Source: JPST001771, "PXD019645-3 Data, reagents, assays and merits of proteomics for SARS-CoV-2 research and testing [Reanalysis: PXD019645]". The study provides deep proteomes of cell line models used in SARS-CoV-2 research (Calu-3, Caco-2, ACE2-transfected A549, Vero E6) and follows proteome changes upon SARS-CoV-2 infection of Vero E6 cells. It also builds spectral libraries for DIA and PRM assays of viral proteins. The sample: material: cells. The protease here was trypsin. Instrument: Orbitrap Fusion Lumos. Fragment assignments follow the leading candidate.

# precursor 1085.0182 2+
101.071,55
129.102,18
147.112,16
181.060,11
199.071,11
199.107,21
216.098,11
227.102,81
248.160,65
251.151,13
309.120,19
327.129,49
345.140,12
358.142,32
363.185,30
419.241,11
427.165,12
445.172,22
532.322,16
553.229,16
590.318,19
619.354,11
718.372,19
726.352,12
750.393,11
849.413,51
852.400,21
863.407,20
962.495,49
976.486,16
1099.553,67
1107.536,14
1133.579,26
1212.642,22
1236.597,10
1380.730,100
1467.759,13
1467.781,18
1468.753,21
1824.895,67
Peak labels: y1 +K = 147.112, y2 +T = 248.160, y3 +D = 363.185, y5 +NL = 590.318, y6 +Q = 718.372, y7 +M = 849.413, y8 +L = 962.495, y9 +H = 1099.553, y10 +L = 1212.642, y12 +PA = 1380.730, y13 +S = 1467.759, y16 +PEM = 1824.895, b3 +ESQ = 345.140, y1-H2O = 129.102, b2-H2O = 199.071, b3-H2O = 327.129, b5-H2O = 553.229, int. PE-CO = 199.107, int. SQ = 216.098, int. PE = 227.102, int. LH = 251.151, int. PEM = 358.142, int. PALH = 419.241, int. PEMS = 445.172, int. PALHL = 532.322, Q immonium = 101.071, y13 M+1 = 1468.753
Assignment: ESQPEMSPALHLMQNLDTK
Conf.: near certain
Competing matches: none found
Mods: none
Chemical formula: C91H149N25O32S2
Monoisotopic mass: 2168.0242 Da
Intensity explained: 82%
Backbone bonds with an ion: 12 of 18
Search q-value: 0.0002
Order not fixed by the main ion series: E1-Q3, P4-M6, P8-A9, N15-L16